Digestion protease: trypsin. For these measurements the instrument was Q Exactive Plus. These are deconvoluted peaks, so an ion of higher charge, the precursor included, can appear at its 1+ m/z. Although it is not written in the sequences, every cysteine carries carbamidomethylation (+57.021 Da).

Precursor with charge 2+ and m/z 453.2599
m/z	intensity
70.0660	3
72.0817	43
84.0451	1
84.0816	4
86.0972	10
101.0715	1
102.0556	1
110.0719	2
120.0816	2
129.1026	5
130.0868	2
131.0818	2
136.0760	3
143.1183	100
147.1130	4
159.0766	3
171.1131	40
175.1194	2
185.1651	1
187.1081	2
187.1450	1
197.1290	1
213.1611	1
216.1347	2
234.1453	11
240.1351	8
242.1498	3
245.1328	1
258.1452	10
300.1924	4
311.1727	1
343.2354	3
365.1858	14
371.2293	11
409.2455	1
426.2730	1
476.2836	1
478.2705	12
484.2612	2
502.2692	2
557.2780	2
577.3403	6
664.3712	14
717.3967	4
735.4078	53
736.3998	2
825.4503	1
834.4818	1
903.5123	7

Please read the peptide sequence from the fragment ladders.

With a charge of 2+, the precursor at m/z 453.2599 amounts to 904.505 Da as a neutral molecule.

With water plus a proton (19.018) as the starting point, the y ladder from the C-terminus reads:
y1 147.1130: +128.0952 = K
y2 234.1453: +87.0323 = S
y3 365.1858: +131.0405 = M
y4 478.2705: +113.0847 = L/I
y5 577.3403: +99.0698 = V
y6 664.3712: +87.0309 = S
y7 735.4078: +71.0366 = A
y8 834.4818: +99.0740 = V
Interval from the last y ion to the full peptide (MH+): 71.03 = A

b ions read from the N-terminal end; the starting point is a proton (1.007):
b2 171.1131: +170.1058 = tentatively A + V, or G + L/I, order unknown
b3 242.1498: +71.0367 = A

Peptide match AVASVLMSK; calc. mass 904.505 Da. The steps do not tell L from I, so the letters chosen there are not shown by the ladders.

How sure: 99%
Assigned peaks: Imm-V = 72.0817, Imm-K-NH3 = 84.0816, Imm-L/I = 86.0972, y1-H2O = 129.1026, y1-NH3 = 130.0868, int. AS-CO = 131.0818, a2 = 143.1183, y1 = 147.1130, int. AS = 159.0766, b2 = 171.1131, int. VL-CO = 185.1651, int. SV = 187.1081, int. VL = 213.1611, y2-H2O = 216.1347, y2 = 234.1453, int. VAS-H2O = 240.1351, b3 = 242.1498, int. LM = 245.1328, int. VAS = 258.1452, int. SVL = 300.1924, b4-H2O = 311.1727, y3 = 365.1858, int. ASVL = 371.2293, y4 = 478.2705, y5 = 577.3403, y6 = 664.3712, y7-H2O = 717.3967, y7 = 735.4078, y8 = 834.4818